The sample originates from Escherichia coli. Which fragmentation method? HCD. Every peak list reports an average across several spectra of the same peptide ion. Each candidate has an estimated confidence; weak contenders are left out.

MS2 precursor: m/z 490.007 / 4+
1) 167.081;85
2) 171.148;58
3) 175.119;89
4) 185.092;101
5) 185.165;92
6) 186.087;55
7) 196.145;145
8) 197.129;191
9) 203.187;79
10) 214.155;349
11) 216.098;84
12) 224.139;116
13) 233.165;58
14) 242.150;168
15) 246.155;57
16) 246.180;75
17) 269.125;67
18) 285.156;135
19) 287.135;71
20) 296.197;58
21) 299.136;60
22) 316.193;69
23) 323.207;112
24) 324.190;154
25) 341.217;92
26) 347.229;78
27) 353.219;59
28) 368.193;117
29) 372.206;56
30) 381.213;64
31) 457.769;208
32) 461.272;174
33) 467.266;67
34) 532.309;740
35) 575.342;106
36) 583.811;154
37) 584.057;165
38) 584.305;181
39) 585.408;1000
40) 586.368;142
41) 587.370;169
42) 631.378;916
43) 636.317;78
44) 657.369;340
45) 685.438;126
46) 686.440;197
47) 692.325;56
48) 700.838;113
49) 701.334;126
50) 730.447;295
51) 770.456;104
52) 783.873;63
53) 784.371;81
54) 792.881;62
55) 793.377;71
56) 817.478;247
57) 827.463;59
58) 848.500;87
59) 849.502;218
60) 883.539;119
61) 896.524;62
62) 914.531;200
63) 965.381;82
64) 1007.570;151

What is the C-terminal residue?
K, lysine.

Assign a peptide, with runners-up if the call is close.
  QIVLNC(cam)GEEPSVVANTVK | 0.99

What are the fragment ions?
167.081  internal PS-18
185.092  internal PS
186.087  internal AN
214.155  a2
216.098  internal NT
224.139  b2-18
242.150  b2
246.180  y2
269.125  internal ANT-18
285.156  internal VAN
287.135  internal ANT
316.193  y6^2+
323.207  b3-18
324.190  b3-17
341.217  b3
347.229  y3
457.769  y9^2+
461.272  y4
532.309  y5
631.378  y6
730.447  y7
817.478  y8
896.524  y9-18
914.531  y9

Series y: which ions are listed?
y2, y3, y4, y5, y6, y7, y8 and y9.

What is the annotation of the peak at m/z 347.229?
The peak at m/z 347.229 is assigned to y3, which represents the last 3 residues (TVK), charge 1+.

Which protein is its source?
Chaperonin GroEL (groEL, P0A6F5), residues 453 to 470.

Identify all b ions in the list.
b2 and b3.